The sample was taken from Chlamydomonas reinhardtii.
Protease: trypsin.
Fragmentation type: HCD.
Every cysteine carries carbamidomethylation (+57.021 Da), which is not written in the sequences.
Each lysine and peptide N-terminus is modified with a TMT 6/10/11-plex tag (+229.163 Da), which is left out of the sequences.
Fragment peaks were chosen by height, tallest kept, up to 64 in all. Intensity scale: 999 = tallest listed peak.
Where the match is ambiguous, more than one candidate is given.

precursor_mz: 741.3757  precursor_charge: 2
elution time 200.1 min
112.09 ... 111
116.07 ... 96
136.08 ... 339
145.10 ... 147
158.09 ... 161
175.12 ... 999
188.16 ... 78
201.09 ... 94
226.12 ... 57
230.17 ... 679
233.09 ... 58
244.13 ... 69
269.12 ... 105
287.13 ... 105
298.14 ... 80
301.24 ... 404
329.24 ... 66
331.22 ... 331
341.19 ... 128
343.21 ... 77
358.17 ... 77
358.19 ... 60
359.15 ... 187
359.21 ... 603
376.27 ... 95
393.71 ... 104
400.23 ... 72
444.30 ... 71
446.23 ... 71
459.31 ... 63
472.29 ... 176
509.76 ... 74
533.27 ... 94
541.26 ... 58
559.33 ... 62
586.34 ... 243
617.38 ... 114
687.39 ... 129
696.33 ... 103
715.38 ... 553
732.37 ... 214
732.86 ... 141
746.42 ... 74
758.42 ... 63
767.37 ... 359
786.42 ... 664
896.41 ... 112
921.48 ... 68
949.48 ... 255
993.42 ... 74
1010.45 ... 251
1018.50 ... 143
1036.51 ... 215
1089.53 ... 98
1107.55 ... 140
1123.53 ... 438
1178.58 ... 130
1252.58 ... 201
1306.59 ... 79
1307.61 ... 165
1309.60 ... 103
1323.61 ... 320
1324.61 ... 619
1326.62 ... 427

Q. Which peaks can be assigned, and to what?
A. 175.12 is y1 +R | 446.23 is y4 +AAE | 533.27 is y5 +S | 696.33 is y6 +Y | 767.37 is y7 +A | 896.41 is y8 +E | 1010.45 is y9 +N | 1123.53 is y10 +L | 359.21 is b1 +E | 472.29 is b2 +L | 586.34 is b3 +N | 715.38 is b4 +E | 786.42 is b5 +A | 949.48 is b6 +Y | 1036.51 is b7 +S | 1107.55 is b8 +A | 1178.58 is b9 +A | 158.09 is y1-NH3 | 287.13 is y2-NH3 | 358.17 is y3-NH3 | 993.42 is y9-NH3 | 1018.50 is b7-H2O | 1089.53 is b8-H2O | 331.22 is a1 | 444.30 is a2 | 687.39 is a4 | 758.42 is a5 | 921.48 is a6 | 732.37 is parent-H2O++ | 732.86 is parent-NH3++ | 201.09 is EA internal | 359.15 is SAAE internal | 112.09 is imm R-NH3 | 136.08 is imm Y | 230.17 is cleaved tag

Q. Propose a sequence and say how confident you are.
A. ELNEAYSAAER
P(correct): 0.99
Lower-ranked matches: n/a